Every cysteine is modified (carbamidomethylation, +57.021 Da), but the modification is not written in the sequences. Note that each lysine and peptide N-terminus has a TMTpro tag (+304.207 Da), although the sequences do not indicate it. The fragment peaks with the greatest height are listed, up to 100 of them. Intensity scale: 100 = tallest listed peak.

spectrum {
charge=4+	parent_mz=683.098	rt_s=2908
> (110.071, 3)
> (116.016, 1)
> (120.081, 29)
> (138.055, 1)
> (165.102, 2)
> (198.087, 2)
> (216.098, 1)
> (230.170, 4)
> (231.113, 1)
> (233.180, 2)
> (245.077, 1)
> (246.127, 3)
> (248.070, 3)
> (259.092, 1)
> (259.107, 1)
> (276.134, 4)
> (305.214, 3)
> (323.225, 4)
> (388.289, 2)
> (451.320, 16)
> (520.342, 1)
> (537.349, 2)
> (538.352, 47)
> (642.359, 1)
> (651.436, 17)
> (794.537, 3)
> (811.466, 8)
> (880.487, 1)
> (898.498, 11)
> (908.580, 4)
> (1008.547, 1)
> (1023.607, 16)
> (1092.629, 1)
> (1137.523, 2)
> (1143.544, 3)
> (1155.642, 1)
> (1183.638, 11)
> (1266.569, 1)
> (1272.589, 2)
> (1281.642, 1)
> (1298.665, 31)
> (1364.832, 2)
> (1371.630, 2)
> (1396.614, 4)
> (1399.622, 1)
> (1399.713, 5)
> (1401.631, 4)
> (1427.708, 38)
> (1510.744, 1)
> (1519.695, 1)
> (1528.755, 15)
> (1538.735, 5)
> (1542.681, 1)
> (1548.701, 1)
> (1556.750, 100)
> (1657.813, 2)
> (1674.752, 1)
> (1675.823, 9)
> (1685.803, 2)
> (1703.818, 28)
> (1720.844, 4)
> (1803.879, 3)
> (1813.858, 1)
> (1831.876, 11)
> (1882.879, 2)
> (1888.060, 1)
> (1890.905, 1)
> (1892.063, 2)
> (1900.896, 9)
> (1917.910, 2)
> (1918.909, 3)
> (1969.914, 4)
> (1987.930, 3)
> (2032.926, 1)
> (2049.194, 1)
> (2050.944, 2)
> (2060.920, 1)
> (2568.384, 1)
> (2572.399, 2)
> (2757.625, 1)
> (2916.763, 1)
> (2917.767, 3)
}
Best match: GKNDCDEEFQSCLSK
Estimated probability: 0.99
Modifications: only the fixed ones; Chemical formula: C96[13C]21H188N24[15N]6O39S2; Theoretical neutral mass: 2728.3618 Da; Share of listed intensity explained: 84%; Cleavages seen: 13 of 14; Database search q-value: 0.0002; Order taken from the database: G1-K2
Annotated peaks:
451.320,y1
538.352,y2
651.436,y3
811.466,y4
898.498,y5
794.537,b2
908.580,b3
1023.607,b4
1183.638,b5
1298.665,b6
1427.708,b7
1556.750,b8
1703.818,b9
1831.876,b10
1918.909,b11
520.342,y2-H2O
880.487,y5-H2O
1008.547,y6-H2O
1281.642,b6-NH3
1538.735,b8-H2O
1685.803,b9-H2O
1813.858,b10-H2O
1900.896,b11-H2O
2060.920,b12-H2O
1155.642,a5
1399.713,a7
1528.755,a8
1675.823,a9
1803.879,a10
1890.905,a11
198.087,int. QS-H2O
216.098,int. QS
245.077,int. DE
248.070,int. SC
259.092,int. EE
276.134,int. FQ
120.081,immonium F
305.214,whole tag

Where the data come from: Taxonomy: Rattus norvegicus. Experimental condition: material: hippocampus; time: young adult (8 weeks old at start); tmt mix: ethanol gavage and water gavage rats; fraction: 23. The digest was prepared with trypsin. The experiment used Q Exactive HF as its mass spectrometer.